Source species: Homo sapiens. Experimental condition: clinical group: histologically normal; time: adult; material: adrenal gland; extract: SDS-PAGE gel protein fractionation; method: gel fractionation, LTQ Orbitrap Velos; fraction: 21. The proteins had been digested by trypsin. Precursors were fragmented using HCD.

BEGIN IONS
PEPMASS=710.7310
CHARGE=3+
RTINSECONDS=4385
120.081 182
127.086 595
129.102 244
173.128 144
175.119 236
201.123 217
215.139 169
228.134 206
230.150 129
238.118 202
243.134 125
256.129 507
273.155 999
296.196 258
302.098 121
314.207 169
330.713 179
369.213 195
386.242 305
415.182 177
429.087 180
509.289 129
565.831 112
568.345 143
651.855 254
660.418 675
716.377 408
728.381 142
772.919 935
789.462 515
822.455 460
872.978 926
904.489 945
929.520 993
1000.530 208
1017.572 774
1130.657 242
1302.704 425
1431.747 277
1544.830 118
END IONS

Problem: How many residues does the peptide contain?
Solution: 18 amino acid residues.

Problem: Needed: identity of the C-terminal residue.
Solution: That is arginine (R).

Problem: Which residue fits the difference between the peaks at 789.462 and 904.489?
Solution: Observed 115.027, residue mass 115.027, matched to aspartate (D).

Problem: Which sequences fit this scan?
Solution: (+43.01)-TKLTVLEGDILDEPFLKR 95%

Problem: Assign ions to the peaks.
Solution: imm(F) 120.08, int TV-CO 173.13, y1+ 175.12, int TV 201.12, int LT 215.14, int LE 243.13, b2-NH3+ 256.13, b2+ 273.16, int LTV-H2O 296.20, int EGD 302.10, int LTV 314.21, y5++ 330.71, b3-NH3+ 369.21, b3+ 386.24, int LEGD 415.18, y8++ 509.29, y9++ 565.83, b5-H2O+ 568.35, y11++ 651.86, y5+ 660.42, y12++ 716.38, y13++ 772.92, y6+ 789.46, y14++ 822.46, y15++ 872.98, y7+ 904.49, y16++ 929.52, b9+ 1000.53, y8+ 1017.57, y9+ 1130.66, y11+ 1302.70, y12+ 1431.75, y13+ 1544.83

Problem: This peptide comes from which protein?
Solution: 3 beta-hydroxysteroid dehydrogenase/Delta 5-->4-isomerase type 1 (HSD3B1, P14060), residues 54 to 71 (other genes whose proteins hold it: 1).